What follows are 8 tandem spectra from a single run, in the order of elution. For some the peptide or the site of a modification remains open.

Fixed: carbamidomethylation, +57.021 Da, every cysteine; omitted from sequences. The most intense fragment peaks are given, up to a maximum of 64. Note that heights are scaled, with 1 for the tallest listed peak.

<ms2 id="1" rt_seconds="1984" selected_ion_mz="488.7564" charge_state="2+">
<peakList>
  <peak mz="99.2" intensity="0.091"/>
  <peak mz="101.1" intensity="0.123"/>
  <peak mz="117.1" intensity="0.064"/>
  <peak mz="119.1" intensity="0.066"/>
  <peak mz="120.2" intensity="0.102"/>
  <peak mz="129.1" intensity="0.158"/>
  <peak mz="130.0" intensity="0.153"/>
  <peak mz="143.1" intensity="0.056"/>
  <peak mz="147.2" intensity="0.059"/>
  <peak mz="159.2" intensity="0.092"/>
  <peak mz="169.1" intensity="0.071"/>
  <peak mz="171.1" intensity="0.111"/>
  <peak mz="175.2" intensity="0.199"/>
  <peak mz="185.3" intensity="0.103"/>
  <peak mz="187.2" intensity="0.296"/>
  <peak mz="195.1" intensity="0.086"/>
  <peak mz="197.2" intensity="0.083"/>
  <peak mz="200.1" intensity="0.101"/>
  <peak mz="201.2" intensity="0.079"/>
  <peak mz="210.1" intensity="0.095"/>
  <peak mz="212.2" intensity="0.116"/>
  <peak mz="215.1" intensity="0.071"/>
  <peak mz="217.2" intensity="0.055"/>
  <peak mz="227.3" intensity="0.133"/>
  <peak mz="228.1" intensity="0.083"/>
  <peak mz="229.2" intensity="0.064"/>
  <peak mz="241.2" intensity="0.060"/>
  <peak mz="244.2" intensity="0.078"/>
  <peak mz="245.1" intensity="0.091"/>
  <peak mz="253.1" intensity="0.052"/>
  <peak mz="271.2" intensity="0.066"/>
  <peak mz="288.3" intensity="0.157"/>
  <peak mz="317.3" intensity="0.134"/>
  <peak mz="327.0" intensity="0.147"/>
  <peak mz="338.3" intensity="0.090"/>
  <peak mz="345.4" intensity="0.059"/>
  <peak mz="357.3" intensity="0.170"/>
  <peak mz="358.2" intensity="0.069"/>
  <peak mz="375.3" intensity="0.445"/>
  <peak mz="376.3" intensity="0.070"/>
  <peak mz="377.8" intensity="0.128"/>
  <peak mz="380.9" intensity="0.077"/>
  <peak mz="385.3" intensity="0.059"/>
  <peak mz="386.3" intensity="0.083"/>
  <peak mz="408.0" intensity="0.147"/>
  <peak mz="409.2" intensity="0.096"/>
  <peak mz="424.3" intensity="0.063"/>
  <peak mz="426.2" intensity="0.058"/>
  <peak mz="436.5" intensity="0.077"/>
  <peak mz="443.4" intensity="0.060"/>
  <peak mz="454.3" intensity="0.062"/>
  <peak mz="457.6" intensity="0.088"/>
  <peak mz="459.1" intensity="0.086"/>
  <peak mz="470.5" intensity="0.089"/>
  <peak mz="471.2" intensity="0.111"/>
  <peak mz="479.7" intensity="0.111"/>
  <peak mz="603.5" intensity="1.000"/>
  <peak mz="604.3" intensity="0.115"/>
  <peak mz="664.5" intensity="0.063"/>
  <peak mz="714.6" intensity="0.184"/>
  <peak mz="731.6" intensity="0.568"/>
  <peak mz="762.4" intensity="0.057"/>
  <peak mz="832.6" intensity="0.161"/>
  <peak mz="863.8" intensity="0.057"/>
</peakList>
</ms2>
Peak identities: 175.2 -> y1 +R | 288.3 -> y2 +L | 375.3 -> y3 +S | 603.5 -> y5 +DI | 731.6 -> y6 +Q | 832.6 -> y7 +T | 271.2 -> y2-NH3 | 714.6 -> y6-NH3 | 471.2 -> b5-H2O | 117.1 -> a2 | 479.7 -> precursor-H2O²⁺ | 376.3 -> y3 iso1 | 604.3 -> y5 iso1
Assignment: GSTQDISLR - 0.99
Theoretical neutral mass: 975.4985 Da | Share of listed intensity explained: 41%

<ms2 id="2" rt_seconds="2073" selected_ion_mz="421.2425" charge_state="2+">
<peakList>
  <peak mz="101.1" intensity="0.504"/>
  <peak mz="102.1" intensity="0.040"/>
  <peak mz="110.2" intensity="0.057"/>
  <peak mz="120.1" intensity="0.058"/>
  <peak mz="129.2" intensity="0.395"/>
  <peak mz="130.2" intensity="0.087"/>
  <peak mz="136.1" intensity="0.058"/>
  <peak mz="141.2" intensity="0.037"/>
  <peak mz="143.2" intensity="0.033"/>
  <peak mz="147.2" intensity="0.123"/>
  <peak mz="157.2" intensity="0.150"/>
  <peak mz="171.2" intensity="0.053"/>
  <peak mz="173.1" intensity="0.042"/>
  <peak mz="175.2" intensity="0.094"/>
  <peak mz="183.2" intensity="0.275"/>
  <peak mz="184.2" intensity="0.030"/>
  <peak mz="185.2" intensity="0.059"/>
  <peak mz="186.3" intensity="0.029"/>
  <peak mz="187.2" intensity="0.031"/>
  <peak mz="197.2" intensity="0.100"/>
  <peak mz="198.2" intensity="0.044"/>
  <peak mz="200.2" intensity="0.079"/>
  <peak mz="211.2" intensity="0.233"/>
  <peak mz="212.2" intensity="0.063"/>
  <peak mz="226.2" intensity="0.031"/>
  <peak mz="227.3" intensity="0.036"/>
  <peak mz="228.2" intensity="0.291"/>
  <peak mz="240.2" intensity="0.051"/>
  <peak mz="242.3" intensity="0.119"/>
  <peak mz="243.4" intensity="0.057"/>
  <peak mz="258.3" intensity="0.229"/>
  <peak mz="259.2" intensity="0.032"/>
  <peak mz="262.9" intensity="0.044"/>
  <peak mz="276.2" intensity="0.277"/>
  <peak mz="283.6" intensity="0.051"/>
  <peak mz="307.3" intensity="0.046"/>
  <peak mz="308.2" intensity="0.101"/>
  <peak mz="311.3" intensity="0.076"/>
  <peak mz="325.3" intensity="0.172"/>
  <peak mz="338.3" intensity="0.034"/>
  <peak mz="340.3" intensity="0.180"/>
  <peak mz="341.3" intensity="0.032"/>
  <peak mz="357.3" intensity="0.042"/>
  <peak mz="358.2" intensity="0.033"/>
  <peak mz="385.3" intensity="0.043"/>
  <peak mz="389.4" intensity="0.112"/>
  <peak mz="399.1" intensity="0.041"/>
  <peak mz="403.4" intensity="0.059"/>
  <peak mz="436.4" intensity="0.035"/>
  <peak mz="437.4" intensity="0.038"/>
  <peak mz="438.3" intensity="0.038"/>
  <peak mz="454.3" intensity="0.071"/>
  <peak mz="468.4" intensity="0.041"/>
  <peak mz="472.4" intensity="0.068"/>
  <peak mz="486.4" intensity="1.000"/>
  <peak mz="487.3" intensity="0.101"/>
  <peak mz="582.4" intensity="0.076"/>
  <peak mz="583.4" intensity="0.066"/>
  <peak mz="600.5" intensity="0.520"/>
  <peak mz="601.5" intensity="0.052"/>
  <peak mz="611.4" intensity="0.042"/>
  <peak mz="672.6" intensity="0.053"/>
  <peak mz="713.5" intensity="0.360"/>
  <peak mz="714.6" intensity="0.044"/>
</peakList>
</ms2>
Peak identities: 147.2 -> y1 +K | 276.2 -> y2 +E | 389.4 -> y3 +I | 486.4 -> y4 +P | 600.5 -> y5 +N | 713.5 -> y6 +L | 129.2 -> b2 +GA | 242.3 -> b3 +L | 258.3 -> y2-H2O | 468.4 -> y4-H2O | 582.4 -> y5-H2O | 338.3 -> b4-H2O | 436.4 -> b5-NH3 | 101.1 -> a2 | 487.3 -> y4 iso1 | 601.5 -> y5 iso1 | 714.6 -> y6 iso1
Assignment: GALNPIEK - 0.95
Theoretical neutral mass: 840.4705 Da | Share of listed intensity explained: 54%

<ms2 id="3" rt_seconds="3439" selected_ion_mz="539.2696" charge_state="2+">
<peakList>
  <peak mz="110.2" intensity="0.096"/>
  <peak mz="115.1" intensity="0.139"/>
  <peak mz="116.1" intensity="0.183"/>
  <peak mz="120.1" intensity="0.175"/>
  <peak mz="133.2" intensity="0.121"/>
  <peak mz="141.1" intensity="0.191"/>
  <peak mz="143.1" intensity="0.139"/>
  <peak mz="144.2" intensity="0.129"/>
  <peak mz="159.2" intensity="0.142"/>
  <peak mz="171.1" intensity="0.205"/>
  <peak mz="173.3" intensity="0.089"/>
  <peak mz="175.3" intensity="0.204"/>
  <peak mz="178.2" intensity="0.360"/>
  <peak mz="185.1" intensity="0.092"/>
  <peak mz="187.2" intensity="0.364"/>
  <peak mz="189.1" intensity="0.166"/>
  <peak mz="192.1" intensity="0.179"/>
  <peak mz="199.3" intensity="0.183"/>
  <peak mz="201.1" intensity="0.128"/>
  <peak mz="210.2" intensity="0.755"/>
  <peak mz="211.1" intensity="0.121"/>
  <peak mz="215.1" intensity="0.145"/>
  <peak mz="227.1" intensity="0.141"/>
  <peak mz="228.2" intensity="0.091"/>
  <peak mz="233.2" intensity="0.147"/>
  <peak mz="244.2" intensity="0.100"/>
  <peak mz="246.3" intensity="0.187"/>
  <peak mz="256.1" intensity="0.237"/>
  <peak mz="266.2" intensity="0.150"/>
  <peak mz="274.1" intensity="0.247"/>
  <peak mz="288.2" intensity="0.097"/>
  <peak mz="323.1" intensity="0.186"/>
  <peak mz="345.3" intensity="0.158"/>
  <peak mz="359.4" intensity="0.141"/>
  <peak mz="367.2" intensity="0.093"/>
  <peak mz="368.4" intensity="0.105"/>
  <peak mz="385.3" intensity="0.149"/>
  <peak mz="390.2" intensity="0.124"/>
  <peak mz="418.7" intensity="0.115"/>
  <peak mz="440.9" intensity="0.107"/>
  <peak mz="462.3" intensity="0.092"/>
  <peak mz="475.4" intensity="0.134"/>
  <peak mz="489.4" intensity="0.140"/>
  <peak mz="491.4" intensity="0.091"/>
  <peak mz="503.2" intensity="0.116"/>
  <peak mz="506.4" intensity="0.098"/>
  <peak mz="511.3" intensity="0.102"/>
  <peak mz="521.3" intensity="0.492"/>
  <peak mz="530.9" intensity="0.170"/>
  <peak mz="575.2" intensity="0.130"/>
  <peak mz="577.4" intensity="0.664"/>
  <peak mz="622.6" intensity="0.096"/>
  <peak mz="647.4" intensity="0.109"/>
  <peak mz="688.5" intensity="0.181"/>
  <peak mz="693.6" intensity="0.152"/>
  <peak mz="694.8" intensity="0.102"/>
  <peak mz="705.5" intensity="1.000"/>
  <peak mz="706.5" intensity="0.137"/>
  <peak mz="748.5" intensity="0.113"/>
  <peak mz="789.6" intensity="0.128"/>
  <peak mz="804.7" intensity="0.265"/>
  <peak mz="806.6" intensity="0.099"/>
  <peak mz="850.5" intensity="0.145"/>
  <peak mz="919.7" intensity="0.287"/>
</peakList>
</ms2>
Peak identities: -
Assignment: no confident match

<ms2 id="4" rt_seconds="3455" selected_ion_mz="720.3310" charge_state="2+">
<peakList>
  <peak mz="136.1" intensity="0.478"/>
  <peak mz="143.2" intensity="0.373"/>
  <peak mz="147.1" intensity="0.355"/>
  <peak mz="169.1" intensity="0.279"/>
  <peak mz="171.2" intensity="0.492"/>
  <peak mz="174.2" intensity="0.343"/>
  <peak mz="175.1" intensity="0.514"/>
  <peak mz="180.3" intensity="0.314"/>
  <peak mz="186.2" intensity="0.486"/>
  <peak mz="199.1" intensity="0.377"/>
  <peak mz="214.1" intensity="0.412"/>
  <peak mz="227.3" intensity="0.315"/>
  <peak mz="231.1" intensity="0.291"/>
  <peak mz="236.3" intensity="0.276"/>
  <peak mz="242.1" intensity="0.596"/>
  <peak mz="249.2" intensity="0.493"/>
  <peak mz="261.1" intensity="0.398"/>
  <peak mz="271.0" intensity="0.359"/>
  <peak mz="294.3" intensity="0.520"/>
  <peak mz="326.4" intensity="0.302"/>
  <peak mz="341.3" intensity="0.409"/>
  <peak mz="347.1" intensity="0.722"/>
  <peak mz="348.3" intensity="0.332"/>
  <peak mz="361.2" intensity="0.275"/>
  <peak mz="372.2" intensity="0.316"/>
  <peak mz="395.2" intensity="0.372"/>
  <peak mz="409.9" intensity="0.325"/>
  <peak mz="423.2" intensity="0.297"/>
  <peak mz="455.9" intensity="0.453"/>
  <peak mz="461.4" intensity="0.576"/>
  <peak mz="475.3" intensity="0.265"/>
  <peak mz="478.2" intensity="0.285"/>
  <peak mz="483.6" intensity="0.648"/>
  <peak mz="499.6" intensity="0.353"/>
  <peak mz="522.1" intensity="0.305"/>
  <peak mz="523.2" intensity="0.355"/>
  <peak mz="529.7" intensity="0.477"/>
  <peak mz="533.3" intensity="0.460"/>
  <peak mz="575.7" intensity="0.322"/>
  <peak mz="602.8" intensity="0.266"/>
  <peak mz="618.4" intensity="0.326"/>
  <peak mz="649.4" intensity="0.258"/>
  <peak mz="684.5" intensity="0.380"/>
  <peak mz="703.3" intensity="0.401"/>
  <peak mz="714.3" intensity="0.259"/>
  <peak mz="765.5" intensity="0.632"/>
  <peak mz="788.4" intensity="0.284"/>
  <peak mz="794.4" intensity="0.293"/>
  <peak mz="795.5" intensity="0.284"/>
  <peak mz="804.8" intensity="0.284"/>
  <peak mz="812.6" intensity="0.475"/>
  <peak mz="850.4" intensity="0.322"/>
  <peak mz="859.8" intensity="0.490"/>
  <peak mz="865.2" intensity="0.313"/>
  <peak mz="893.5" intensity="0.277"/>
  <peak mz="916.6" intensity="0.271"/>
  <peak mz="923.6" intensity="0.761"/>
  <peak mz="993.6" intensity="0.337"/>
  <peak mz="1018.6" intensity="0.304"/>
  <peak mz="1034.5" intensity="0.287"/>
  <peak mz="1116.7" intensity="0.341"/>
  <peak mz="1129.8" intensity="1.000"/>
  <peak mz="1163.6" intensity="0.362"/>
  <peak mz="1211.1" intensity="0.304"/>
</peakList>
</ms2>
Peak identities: 175.1 -> y1 +R | 347.1 -> y3 +GD | 533.3 -> y5 +GE | 794.4 -> y7 +FN | 923.6 -> y8 +E | 171.2 -> b2 +VA | 242.1 -> b3 +A | 1034.5 -> y9-NH3 | 143.2 -> a2 | 214.1 -> a3 | 361.2 -> a4
Assignment: VAAFQEFNGEGDR - 0.95
Theoretical neutral mass: 1438.6477 Da | Share of listed intensity explained: 21%

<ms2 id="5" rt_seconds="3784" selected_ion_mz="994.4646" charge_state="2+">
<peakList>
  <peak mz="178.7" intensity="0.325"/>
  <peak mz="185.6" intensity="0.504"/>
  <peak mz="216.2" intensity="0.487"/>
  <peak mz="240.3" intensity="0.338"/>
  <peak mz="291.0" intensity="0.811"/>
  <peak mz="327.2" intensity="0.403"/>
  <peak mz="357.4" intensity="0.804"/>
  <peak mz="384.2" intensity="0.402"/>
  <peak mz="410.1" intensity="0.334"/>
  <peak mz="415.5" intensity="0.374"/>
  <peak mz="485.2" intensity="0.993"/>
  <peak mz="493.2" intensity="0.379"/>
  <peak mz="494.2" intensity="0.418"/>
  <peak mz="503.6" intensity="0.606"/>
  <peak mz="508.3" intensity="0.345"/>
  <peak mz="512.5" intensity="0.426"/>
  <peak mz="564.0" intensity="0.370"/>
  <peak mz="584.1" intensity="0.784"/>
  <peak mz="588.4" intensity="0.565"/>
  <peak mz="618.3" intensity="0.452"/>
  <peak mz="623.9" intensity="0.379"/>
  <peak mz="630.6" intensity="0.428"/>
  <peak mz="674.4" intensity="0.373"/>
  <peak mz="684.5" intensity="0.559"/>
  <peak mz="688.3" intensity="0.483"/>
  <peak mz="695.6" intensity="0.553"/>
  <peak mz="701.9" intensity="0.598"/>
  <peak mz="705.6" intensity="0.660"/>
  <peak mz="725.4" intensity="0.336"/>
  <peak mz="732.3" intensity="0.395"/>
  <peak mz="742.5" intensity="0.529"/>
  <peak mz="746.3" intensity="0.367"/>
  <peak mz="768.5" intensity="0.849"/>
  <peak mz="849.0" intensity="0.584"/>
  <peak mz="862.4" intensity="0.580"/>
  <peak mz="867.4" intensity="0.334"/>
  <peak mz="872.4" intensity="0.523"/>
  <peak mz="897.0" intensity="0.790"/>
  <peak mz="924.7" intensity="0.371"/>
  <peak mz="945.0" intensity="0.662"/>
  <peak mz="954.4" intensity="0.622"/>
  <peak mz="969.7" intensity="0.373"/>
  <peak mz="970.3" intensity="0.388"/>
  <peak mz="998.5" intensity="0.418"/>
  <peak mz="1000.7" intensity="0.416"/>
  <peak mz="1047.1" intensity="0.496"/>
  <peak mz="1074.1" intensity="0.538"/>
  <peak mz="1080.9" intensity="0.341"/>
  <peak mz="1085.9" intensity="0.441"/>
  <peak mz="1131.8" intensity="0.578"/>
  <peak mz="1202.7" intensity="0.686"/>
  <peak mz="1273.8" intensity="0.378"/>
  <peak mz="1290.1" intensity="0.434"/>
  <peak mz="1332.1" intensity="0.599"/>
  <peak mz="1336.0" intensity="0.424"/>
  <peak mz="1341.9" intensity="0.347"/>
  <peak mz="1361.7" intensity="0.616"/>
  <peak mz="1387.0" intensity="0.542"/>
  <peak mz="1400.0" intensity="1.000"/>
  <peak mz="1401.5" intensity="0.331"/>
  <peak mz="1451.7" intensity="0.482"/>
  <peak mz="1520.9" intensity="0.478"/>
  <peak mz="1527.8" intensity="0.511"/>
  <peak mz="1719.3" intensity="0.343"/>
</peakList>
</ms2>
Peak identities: -
Assignment: none found

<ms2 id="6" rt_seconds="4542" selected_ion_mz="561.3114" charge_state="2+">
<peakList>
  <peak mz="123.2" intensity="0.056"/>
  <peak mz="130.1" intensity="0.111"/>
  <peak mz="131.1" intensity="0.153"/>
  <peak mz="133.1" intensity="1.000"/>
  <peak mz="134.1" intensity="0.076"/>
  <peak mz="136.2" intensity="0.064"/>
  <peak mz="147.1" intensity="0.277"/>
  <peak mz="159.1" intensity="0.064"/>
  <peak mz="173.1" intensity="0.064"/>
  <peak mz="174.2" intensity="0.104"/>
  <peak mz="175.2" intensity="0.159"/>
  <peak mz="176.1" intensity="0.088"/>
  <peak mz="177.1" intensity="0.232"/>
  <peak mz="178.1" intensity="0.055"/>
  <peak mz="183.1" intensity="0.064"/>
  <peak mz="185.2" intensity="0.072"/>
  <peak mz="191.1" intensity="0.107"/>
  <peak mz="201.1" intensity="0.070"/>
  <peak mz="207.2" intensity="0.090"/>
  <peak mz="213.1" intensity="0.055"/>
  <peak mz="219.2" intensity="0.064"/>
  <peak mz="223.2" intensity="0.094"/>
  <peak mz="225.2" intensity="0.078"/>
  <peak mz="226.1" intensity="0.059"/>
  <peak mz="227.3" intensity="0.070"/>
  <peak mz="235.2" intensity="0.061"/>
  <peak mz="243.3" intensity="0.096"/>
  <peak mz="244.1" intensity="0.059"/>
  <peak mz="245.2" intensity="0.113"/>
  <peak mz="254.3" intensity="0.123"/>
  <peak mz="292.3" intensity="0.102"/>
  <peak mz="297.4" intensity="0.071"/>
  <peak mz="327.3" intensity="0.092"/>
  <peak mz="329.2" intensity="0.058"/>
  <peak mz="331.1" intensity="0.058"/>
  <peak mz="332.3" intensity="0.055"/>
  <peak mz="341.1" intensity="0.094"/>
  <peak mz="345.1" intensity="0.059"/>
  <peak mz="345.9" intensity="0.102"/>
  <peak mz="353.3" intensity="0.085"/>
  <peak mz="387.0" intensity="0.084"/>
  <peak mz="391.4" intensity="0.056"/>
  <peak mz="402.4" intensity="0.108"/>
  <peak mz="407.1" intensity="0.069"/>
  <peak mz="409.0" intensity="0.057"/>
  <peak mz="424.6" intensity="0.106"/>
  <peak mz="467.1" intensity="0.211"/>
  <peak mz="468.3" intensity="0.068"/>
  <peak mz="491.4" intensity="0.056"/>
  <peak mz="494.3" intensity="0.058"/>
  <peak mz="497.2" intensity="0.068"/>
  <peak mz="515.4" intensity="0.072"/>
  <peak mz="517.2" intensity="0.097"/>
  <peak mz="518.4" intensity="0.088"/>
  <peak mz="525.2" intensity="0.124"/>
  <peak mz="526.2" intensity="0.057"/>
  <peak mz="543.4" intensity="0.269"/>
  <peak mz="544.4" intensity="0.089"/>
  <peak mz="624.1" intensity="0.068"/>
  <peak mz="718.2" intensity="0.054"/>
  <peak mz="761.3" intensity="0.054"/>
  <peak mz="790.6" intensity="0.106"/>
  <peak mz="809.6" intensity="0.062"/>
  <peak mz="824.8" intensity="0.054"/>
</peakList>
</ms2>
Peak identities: -
Assignment: no peptide assigned

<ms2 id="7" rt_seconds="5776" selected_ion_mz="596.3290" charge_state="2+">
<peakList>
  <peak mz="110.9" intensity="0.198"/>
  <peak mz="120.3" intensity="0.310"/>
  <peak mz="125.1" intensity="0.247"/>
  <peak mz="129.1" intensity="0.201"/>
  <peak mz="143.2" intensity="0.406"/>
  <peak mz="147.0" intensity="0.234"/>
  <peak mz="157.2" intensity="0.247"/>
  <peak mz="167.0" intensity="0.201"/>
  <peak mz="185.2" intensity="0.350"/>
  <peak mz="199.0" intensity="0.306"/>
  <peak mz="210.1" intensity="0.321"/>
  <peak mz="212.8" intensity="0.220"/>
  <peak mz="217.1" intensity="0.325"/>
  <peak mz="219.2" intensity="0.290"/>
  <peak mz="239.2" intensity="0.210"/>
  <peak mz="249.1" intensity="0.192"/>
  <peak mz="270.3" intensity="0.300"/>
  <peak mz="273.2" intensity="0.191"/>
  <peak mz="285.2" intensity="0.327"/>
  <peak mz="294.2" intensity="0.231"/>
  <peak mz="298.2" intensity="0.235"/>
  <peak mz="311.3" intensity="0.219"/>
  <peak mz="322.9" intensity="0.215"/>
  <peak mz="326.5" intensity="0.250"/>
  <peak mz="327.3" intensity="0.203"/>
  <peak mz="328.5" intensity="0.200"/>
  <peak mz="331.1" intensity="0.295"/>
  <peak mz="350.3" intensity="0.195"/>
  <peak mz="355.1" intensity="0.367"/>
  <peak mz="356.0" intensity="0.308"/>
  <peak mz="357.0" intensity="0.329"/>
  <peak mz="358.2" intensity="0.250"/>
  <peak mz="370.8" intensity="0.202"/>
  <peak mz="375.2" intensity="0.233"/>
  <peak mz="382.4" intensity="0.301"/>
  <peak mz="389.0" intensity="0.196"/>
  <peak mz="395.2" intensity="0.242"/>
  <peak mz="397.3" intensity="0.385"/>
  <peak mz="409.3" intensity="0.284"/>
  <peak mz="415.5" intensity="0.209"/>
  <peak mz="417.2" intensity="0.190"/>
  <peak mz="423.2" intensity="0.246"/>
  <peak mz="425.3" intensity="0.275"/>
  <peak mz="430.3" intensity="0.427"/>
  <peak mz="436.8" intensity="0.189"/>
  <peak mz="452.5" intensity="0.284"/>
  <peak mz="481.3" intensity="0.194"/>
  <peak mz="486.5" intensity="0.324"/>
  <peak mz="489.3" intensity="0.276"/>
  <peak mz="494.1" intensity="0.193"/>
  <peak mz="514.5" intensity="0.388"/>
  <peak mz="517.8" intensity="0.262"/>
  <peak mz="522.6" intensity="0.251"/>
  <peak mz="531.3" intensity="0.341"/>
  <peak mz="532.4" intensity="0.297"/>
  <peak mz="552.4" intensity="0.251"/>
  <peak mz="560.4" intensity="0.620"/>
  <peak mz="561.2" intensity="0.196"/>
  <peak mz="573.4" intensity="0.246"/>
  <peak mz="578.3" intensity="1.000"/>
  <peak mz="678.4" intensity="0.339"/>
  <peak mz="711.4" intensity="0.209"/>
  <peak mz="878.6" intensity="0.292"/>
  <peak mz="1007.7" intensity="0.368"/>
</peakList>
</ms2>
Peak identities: -
Assignment: no confident match

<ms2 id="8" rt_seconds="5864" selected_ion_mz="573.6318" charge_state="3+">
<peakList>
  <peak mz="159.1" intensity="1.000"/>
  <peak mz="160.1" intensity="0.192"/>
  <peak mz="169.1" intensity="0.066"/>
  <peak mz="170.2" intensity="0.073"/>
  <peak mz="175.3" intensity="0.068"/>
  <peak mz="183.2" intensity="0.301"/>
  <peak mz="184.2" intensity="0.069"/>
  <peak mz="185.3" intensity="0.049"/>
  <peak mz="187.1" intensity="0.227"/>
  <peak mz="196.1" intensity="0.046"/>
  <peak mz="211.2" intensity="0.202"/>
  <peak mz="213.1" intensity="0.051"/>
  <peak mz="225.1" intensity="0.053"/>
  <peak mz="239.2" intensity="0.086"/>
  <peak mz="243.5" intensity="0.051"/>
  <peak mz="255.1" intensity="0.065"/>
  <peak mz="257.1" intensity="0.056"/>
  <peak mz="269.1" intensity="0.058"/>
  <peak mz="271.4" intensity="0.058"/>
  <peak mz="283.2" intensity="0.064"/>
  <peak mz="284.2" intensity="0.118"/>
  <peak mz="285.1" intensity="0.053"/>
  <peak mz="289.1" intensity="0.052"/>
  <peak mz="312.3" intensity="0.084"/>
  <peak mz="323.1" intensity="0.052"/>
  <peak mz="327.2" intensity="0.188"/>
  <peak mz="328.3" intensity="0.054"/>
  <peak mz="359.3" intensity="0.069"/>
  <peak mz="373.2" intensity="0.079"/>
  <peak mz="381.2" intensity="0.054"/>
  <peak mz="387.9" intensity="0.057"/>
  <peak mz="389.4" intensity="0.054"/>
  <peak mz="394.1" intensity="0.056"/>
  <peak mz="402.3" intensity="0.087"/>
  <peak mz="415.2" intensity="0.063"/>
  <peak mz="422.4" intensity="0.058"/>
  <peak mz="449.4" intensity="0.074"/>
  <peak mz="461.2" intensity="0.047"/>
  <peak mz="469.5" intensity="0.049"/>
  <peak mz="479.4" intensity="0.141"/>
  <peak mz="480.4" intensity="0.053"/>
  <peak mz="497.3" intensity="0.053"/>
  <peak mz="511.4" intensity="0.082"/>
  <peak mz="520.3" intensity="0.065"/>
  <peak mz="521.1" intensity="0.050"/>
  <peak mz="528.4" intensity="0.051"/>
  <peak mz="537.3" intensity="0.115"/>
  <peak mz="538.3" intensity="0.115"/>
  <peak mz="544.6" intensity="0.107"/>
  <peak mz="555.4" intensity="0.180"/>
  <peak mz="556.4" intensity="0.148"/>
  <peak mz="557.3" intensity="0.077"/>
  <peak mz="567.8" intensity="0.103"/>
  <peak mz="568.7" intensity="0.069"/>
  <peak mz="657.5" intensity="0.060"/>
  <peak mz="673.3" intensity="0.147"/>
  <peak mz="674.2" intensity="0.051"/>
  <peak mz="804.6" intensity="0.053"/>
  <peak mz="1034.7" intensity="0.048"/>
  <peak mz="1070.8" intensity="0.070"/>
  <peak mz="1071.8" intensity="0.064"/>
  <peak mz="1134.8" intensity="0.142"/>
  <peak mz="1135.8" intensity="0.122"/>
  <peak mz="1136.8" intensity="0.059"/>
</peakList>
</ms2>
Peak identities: -
Assignment: no reliable match

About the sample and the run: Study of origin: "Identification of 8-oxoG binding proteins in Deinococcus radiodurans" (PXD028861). The biological material was derived from Deinococcus radiodurans R1 = ATCC 13939 = DSM 20539. Sample details: strain: R1 (ATCC 13939); material: whole-cell lysate; genotype: wild type; treatment: 8-oxoG-modified RNA bait; medium: TGY; time: harvested at OD600 0.8; extract: RNA affinity pull-down eluate. Proteins were proteolysed with trypsin. Fragmented by HCD. Low-resolution MS/MS; allow 0.5 m/z on fragment masses.